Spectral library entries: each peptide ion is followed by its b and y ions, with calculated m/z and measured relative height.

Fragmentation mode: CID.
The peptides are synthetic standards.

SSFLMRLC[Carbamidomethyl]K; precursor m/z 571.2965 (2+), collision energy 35
    175.071	3% b2
    288.668	1% y4++
    307.143	13% y2
    322.140	17% b3
    354.188	1% y5++
    410.730	18% y6++
    418.228	4% b7++
    420.228	11% y3
    435.224	10% b4
    484.264	100% y7++
    498.244	4% b8++
    527.780	28% y8++
    576.329	12% y4
    707.369	75% y5
    722.365	18% b6
    820.453	48% y6
    835.449	28% b7
    967.522	19% y7
    995.480	41% b8

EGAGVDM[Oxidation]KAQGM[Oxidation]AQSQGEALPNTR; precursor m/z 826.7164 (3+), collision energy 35
    276.167	1% y2
    402.681	1% b8++
    414.198	2% b5
    487.262	100% y4
    493.257	2% y9++
    529.225	3% b6
    600.346	26% y5
    604.258	3% b12++
    636.321	2% y12++
    639.776	2% b13++
    671.383	25% y6
    676.261	2% b7
    703.806	5% b14++
    738.349	17% y14++
    747.322	6% b15++
    800.426	13% y7
    802.378	13% y15++
    804.356	3% b8
    811.351	13% b16++
    839.862	3% b17++
    857.448	44% y8
    875.393	3% b9
    901.944	5% y17++
    904.383	10% b18++
    939.901	15% b19++
    975.462	12% y18++
    985.506	25% y9
    996.443	48% b20++
    1003.451	7% b10
    1032.975	24% y19++
    1044.970	1% b21++
    1060.473	1% b11
    1072.538	21% y10
    1082.510	3% y20++
    1111.020	4% y21++
    1152.515	1% b23++
    1200.597	4% y11
    1207.508	2% b12
    1271.634	2% y12
    1278.545	2% b13
    1406.604	2% b14
    1475.691	2% y14

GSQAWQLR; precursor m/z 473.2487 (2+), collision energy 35
    145.061	1% b2
    175.119	16% y1
    273.119	16% b3
    288.203	42% y2
    344.156	58% b4
    401.222	70% y6++
    416.262	56% y3
    444.738	5% y7++
    530.236	32% b5
    602.341	100% y4
    658.294	22% b6
    673.378	71% y5
    771.378	24% b7
    801.437	5% y6

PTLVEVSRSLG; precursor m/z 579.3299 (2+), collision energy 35
    189.123	5% y2
    199.108	10% b2
    276.155	5% y3
    312.192	17% b3
    374.203	3% y7++
    411.260	32% b4
    423.738	2% y8++
    432.257	22% y4
    441.756	20% b8++
    480.280	23% y9++
    485.272	100% b9++
    519.289	43% y5
    530.803	30% y10++
    540.303	50% b5
    541.814	80% b10++
    618.357	33% y6
    639.371	17% b6
    726.403	17% b7
    747.400	80% y7
    846.468	40% y8
    882.504	17% b8
    959.552	38% y9
    969.536	30% b9
    1060.600	5% y10

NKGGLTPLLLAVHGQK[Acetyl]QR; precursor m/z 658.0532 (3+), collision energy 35
    243.145	3% b2
    300.167	2% b3
    303.178	1% y2
    357.188	1% b4
    398.215	5% y6++
    447.749	2% y7++
    470.272	3% b5
    473.283	2% y3
    483.267	2% y8++
    504.316	2% b10++
    539.809	2% y9++
    571.320	3% b6
    596.352	2% y10++
    601.342	3% y4
    686.409	3% b14++
    701.420	10% y12++
    750.438	1% b15++
    751.944	15% y13++
    781.457	2% b8
    795.422	11% y6
    808.486	6% y14++
    835.491	2% b16++
    836.996	10% y15++
    865.507	100% y16++
    894.490	7% y7
    899.520	2% b17++
    929.555	2% y17++
    965.528	3% y8
    1007.625	1% b10
    1078.612	3% y9
    1177.730	2% b12

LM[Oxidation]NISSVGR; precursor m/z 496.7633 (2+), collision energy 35
    175.119	1% y1
    232.140	10% y2
    261.127	17% b2
    331.209	6% y3
    375.170	17% b3
    418.241	15% y4
    440.221	14% y8++
    488.254	53% b4
    505.273	79% y5
    575.286	4% b5
    618.357	15% y6
    662.318	2% b6
    732.400	100% y7
    761.386	3% b7
    879.435	2% y8

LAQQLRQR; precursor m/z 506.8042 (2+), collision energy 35
    175.119	100% y1
    185.128	38% b2
    286.685	28% y4++
    303.178	86% y2
    313.187	24% b3
    350.714	28% y5++
    355.719	10% b6++
    414.744	83% y6++
    419.748	17% b7++
    441.246	45% b4
    450.262	52% y7++
    459.279	31% y3
    554.330	14% b5
    572.363	31% y4
    700.421	14% y5
    710.431	83% b6
    828.480	10% y6
    838.489	100% b7

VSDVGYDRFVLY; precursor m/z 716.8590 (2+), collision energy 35
    295.165	44% y2
    302.135	7% b3
    394.234	2% y3
    401.203	6% b4
    458.225	3% b5
    520.246	8% b9++
    541.302	2% y4
    566.295	3% y9++
    569.780	24% b10++
    621.288	6% b6
    623.809	2% y10++
    626.322	75% b11++
    667.325	2% y11++
    697.403	5% y5
    736.315	2% b7
    812.430	14% y6
    892.416	6% b8
    975.493	10% y7
    1032.515	31% y8
    1039.484	14% b9
    1131.583	4% y9
    1138.553	100% b10
    1246.610	3% y10
    1251.637	11% b11